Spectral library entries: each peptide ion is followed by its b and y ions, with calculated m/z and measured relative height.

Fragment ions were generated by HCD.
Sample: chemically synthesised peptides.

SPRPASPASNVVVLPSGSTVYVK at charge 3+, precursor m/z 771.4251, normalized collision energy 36
147.113;23% = y1
185.092;10% = b2
246.181;8% = y2
347.188;6% = b7 2+
382.706;20% = b8 2+
409.245;10% = y3
426.222;8% = b9 2+
469.253;27% = y9 2+
483.244;48% = b10 2+
532.778;86% = b11 2+
582.312;7% = b12 2+
596.315;26% = b6
753.414;9% = y7
764.405;25% = b8
840.446;10% = y8
851.437;21% = b9
937.499;100% = y9
965.480;62% = b10
1050.583;16% = y10
1064.548;32% = b11
1149.651;16% = y11
1163.617;18% = b12

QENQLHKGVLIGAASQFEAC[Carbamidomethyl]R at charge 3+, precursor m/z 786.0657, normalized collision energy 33
175.119;19% = y1
258.108;8% = b2
335.150;7% = y2
372.151;11% = b3
406.187;26% = y3
468.238;3% = b8 2+
517.773;4% = b9 2+
535.229;20% = y4
574.315;5% = b10 2+
682.298;40% = y5
750.353;8% = b6
810.356;22% = y6
897.388;57% = y7
935.469;5% = b8
968.425;41% = y8
1034.538;4% = b9
1039.463;22% = y9
1050.044;3% = y19 2+
1096.484;100% = y10
1209.568;29% = y11
1322.652;12% = y12
1478.742;7% = y14

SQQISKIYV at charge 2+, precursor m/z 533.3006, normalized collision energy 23
118.086;22% = y1
216.098;95% = b2
281.150;69% = y2
336.687;12% = b6 2+
344.156;47% = b3
425.755;14% = y7 2+
457.241;23% = b4
474.761;23% = b8 2+
609.361;45% = y5
672.367;15% = b6
722.445;50% = y6
785.452;100% = b7
850.503;78% = y7
948.515;24% = b8

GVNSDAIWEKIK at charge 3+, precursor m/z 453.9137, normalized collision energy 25
147.113;5% = y1
157.097;23% = b2
194.650;1% = y3 2+
259.171;1% = y4 2+
260.197;3% = y2
271.140;2% = b3
352.211;3% = y5 2+
358.172;1% = b4
388.292;4% = y3
408.753;2% = y6 2+
444.271;5% = y7 2+
473.199;1% = b5
501.785;6% = y8 2+
517.334;6% = y4
544.236;1% = b6
545.301;20% = y9 2+
602.322;100% = y10 2+
607.314;1% = b11 2+
651.856;1% = y11 2+
703.414;18% = y5
816.498;6% = y6
843.400;1% = b8
887.535;5% = y7
972.442;1% = b9
1002.562;5% = y8
1089.594;1% = y9

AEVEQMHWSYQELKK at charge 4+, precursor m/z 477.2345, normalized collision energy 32
147.113;29% = y1
194.650;2% = y3 2+
201.087;100% = b2
275.208;33% = y2
300.155;5% = b3
323.200;1% = y5 2+
388.292;26% = y3
404.732;4% = y6 2+
406.880;1% = y9 3+
429.198;1% = b4
448.248;3% = y7 2+
450.561;2% = y10 3+
517.334;30% = y4
536.261;1% = y12 3+
541.287;6% = y8 2+
569.284;5% = y13 3+
609.817;46% = y9 2+
645.393;24% = y5
675.337;25% = y10 2+
739.366;21% = y11 2+
803.888;56% = y12 2+
808.456;18% = y6
853.422;1% = y13 2+
895.488;38% = y7
1011.435;1% = b8
1081.568;37% = y8
1218.627;11% = y9
1349.667;2% = y10

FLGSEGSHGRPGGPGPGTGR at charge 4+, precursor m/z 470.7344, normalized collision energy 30
175.119;2% = y1
244.135;1% = y5 2+
261.160;6% = b2
321.172;1% = y7 2+
390.210;1% = y4
401.543;3% = y13 3+
426.720;1% = y10 2+
430.553;1% = y14 3+
449.561;8% = y15 3+
487.262;2% = y5
492.575;3% = y16 3+
504.770;2% = y11 2+
521.585;6% = y17 3+
533.281;9% = y12 2+
540.593;100% = y18 3+
544.284;1% = y6
578.287;28% = y19 3+
601.810;7% = y13 2+
641.337;1% = y7
645.327;2% = y14 2+
673.837;8% = y15 2+
738.359;2% = y16 2+
810.385;2% = y18 2+